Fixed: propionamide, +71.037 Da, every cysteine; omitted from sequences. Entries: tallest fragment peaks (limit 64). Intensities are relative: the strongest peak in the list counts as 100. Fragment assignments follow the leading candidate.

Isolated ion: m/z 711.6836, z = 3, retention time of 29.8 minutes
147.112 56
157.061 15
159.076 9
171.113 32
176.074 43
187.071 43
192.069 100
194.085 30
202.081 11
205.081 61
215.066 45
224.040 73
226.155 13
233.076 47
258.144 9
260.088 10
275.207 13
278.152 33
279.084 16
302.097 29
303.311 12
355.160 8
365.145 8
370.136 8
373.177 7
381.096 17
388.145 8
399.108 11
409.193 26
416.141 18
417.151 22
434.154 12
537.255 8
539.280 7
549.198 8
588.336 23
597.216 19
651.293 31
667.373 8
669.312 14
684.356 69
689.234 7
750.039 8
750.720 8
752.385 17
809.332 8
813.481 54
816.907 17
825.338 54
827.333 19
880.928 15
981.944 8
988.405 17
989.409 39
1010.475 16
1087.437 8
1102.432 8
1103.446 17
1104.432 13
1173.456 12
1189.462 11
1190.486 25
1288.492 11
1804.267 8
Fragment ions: 147.11 -> y_1; 275.21 -> y_2; 588.34 -> y_5; 813.48 -> y_7; 752.39 -> y_13++; 816.91 -> y_14++; 880.93 -> y_16++; 1010.48 -> y_19++; 171.11 -> b_2; 258.14 -> b_3; 373.18 -> b_4; 355.16 -> b_4-H2O; 1189.46 -> b_12-H2O
Possible identities: {"LGSDGAEESMETLPKPSEKK": "99%"}
PTMs: none; Chemical formula: C89H149N23O35S; Calculated monoisotopic mass: 2132.0307 Da; Error: -0.8 ppm; Intensity explained: 19%; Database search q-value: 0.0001; Protein's organism: Mus musculus; Residues the ladder does not order: G5-A6, E8-L13, P14-K15, P16-E18

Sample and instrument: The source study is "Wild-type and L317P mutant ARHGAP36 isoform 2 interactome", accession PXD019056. Source species: Mus musculus. Conditions of this sample: strain: NIH-3T3; material: fibroblast cells; treatment: retroviral transduction of ARHGAP36-LAP; time: 24 hours after transduction; medium: DMEM with 10% calf serum; extract: LAP tandem affinity purification (anti-GFP and S-protein beads), on-bead digest. Digestion enzyme: trypsin.